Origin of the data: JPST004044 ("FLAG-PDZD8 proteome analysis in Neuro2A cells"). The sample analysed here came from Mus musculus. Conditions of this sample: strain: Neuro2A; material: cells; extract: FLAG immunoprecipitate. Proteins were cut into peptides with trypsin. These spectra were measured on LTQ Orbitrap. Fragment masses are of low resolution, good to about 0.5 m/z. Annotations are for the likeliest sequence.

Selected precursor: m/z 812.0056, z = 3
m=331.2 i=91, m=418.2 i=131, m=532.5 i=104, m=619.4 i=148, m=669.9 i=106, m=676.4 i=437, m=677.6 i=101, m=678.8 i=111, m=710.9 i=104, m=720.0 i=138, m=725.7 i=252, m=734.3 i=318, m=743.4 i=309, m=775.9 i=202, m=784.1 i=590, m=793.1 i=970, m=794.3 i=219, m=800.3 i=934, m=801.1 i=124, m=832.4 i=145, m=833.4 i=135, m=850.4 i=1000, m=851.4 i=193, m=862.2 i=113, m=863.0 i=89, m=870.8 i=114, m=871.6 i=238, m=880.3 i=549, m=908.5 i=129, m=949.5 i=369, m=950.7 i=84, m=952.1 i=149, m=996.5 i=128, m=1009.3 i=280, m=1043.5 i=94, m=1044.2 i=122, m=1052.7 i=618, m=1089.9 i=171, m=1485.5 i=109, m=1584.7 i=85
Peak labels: y3 = 331.2, y4 = 418.2, y5 = 532.5, y6 = 619.4, b13-H2O++ = 669.9, y7 = 676.4, y7 isotope = 677.6, b13++ = 678.8, y14-H2O++ = 710.9, y14++ = 720.0, b14-H2O++ = 734.3, b14++ = 743.4, b15-H2O++ or y15++ = 784.1, b15++ = 793.1, y8-H2O or y16-H2O++ = 832.4, y8 = 850.4, y8 isotope = 851.4, b16-H2O++ = 870.8, b16++ = 880.3, b17++ = 908.5, y9 = 949.5, y9 isotope = 950.7, b18++ = 952.1, b9 = 996.5, b19++ = 1009.3, b20-H2O++ = 1043.5, b20++ = 1052.7, b14 = 1485.5, b15 = 1584.7
ID: HTPNTSDNEGSDTEVC[Propionamide]GSNSPSK [uncertain, 40%]
Precursor neutral mass: 2432.995 Da